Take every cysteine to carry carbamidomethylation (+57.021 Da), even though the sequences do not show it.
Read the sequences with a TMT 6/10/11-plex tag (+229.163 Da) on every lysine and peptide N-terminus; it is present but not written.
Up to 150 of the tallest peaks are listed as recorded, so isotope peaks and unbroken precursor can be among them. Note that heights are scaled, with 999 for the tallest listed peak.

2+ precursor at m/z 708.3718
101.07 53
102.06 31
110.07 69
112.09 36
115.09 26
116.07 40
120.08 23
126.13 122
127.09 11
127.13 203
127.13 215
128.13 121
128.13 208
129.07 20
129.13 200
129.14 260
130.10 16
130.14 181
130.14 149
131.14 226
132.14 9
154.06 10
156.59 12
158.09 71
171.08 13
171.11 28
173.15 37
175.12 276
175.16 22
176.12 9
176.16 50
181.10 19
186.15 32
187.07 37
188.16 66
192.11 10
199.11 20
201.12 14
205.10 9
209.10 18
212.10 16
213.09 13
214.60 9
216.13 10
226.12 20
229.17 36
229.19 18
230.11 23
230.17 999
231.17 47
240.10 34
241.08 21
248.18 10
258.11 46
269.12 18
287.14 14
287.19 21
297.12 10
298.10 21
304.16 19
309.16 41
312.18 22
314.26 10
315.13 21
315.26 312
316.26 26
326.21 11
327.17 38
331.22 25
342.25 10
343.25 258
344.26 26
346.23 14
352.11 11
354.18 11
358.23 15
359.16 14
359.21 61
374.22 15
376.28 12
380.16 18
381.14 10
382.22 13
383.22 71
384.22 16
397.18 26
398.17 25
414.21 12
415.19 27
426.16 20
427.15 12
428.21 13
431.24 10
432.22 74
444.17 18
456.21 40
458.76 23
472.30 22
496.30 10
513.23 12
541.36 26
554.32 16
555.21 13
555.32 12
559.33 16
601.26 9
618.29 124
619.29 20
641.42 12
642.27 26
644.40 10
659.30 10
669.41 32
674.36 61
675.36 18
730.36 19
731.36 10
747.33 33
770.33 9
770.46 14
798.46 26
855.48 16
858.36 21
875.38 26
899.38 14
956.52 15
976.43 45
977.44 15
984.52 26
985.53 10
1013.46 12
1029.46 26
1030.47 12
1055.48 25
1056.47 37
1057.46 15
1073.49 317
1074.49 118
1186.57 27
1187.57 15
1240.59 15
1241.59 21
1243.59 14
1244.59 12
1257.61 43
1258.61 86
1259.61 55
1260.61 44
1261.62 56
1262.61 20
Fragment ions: y1 +R (175.12); y2 +E (304.16); y3 +Q (432.22); y5 +GE (618.29); y6 +E (747.33); y7 +Q (875.38); y8 +T (976.43); y9 +P (1073.49); b1 +L (343.25); b3 +PT (541.36); b4 +Q (669.41); b5 +E (798.46); b6 +G (855.48); b7 +E (984.52); y1-NH3 (158.09); y2-NH3 (287.14); y3-H2O (414.21); y3-NH3 (415.19); y5-NH3 (601.26); y7-NH3 (858.36); y9-H2O (1055.48); y9-NH3 (1056.47); a1 (315.26); a4 (641.42); a5 (770.46); a7 (956.52); int QEG-H2O (297.12); int PTQ-H2O (309.16); int QEG (315.13); int PTQ (327.17); int TQE (359.16); int QEGE (444.17); int PTQE (456.21); int PTQEG (513.23); int PTQEGE (642.27); immonium Q (101.07); immonium E (102.06); immonium R-NH3 (112.09); whole tag (230.17); tag reporter (126.13); tag reporter (127.13); tag reporter (127.13); tag reporter (128.13); tag reporter (128.13); tag reporter (129.13); tag reporter (129.14); tag reporter (130.14); tag reporter (130.14); tag reporter (131.14); tag reporter iso1 (132.14); y1 iso1 (176.12); whole tag iso1 (231.17); a1 iso1 (316.26); b1 iso1 (344.26); y5 iso1 (619.29); y8 iso1 (977.44); b7 iso1 (985.53); y9-NH3 iso1 (1057.46); y9 iso1 (1074.49)
Possible identities:
- LPTQEGEQER - near certain
Modified residues: only the fixed ones
Mass error: +2.5 ppm
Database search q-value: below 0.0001
Source protein: Solute carrier family 35 member F6 (Slc35f6, Q8VE96)
Species: Mus musculus
Observed mass: 1414.729 Da
Residues whose order the peaks leave open: none

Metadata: Derived from Mus musculus. The sample: material: skeletal muscle. Proteolytic enzyme: trypsin. What were the spectra measured on? Q Exactive HF.